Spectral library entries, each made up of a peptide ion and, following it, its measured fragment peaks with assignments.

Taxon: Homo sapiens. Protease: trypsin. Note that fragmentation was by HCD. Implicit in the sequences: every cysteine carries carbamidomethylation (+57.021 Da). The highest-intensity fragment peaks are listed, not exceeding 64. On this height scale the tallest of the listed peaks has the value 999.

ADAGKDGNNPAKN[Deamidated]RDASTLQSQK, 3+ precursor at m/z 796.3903
129.102	999	y1-H2O
130.086	112	y1-NH3
141.065	63	?
147.113	227	y1
159.076	100	a2
186.123	615	?
187.071	183	b2
216.098	87	?
240.134	64	?
244.092	79	int. DAG
257.161	221	y2-H2O
258.108	115	b3
258.145	196	y2-NH3
275.171	147	y2
277.215	86	?
315.129	93	b4
362.203	463	y3
372.187	120	int. DAGK
443.223	98	b5
473.233	74	y4-NH3
490.262	113	y4
540.238	76	b6-H2O
558.251	217	b6
567.299	126	y10++
624.808	78	y11++
639.640	54	?
686.001	70	?
692.008	115	?
710.687	137	y20+++
728.688	76	?
730.295	66	?
734.364	110	y21+++
734.697	322	?
764.392	53	y14-NH3++
767.363	70	?
772.702	95	?
772.903	142	y14++
773.038	177	?
773.395	114	?
785.360	60	?
791.045	187	?
791.367	70	?
821.401	68	?
829.922	170	y15++
862.453	60	y8
907.440	103	?
915.454	214	y17++
941.433	53	?
942.444	62	?
949.943	63	?
964.455	85	y18-NH3++
964.961	206	?
965.441	94	?
972.971	333	y18++
973.467	556	y18++ 13C
974.452	88	?
1013.968	102	?
1056.997	67	b21++
1065.512	94	?
1066.021	167	?
1066.504	97	?
1122.009	64	?
1133.566	58	?
1340.623	72	?
Certainty: 98%

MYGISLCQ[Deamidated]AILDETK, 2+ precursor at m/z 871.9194
129.102	63	y1-H2O
136.076	99	imm. Y
143.118	89	int. GI-CO
147.113	70	y1
148.076	49	?
159.092	62	?
171.113	53	int. GI
199.181	127	int. IL-CO
222.095	155	?
227.175	195	int. IL
248.161	167	y2
258.145	50	int. GIS
267.116	644	a2
283.111	78	?
284.197	126	?
295.111	511	b2
298.213	88	int. AIL
301.130	69	?
304.129	49	?
306.181	51	?
311.106	106	?
326.244	79	?
334.176	66	int. YGI
352.133	999	b3
359.193	100	y3-H2O
368.127	105	?
369.286	57	?
377.203	88	y3
397.281	131	?
405.210	78	?
421.154	69	?
437.222	503	a4
453.218	53	?
465.217	124	b4
492.230	334	y4
534.236	185	b5-H2O
552.249	66	b5
567.294	71	?
584.320	93	?
605.315	465	y5
618.325	57	?
647.323	47	b6-H2O
718.398	208	y6
747.363	75	?
768.428	53	?
769.434	69	?
789.438	220	y7
862.930	54	?
863.417	54	?
863.930	57	?
900.470	80	y8-H2O
917.495	135	?
933.442	78	?
1020.503	57	?
1047.486	162	?
1078.509	511	y9
1160.574	218	?
1191.595	242	y10
1229.602	71	?
1230.606	166	?
1231.606	197	?
1262.624	118	?
1278.627	859	y11
1448.733	168	y13
Certainty: 99%